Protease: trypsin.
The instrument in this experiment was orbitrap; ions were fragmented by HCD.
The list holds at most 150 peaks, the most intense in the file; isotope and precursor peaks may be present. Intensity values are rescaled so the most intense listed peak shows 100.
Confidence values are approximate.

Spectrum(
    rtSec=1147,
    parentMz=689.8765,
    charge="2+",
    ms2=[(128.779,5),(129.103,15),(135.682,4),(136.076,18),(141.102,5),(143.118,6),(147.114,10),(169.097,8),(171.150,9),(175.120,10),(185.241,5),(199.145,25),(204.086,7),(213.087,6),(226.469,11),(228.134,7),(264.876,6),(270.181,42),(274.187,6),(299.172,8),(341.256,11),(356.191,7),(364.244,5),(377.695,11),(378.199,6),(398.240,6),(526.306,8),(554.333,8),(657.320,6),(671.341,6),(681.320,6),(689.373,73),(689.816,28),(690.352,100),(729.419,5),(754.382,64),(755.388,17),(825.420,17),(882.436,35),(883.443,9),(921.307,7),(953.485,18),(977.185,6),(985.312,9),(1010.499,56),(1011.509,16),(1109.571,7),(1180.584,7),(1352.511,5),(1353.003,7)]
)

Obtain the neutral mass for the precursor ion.
The calculation (m/z − 1.00728) × 2 returns 1377.738 Da.

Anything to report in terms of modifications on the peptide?
Negative.

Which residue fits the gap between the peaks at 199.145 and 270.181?
The gap equals 71.036 and corresponds to alanine (A), which has a residue mass of 71.037.

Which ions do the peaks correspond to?
141.10 int AP-CO
169.10 int AP
171.15 a2+
175.12 y1+
199.15 b2+
228.13 int AVG
270.18 b3+
299.17 int AVGA
377.70 y7++
378.20 y7++ isotope
554.33 b7+
657.32 y6+
754.38 y7+
755.39 y7+ isotope
825.42 y8+
882.44 y9+
883.44 y9+ isotope
953.49 y10+
1010.50 y11+
1011.51 y11+ isotope
1109.57 y12+
1180.58 y13+

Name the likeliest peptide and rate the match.
VVAVGAGAPPAQADR
Probability correct: 0.99

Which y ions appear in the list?
y1, y6, y7, y8, y9, y10, y11, y12 and y13.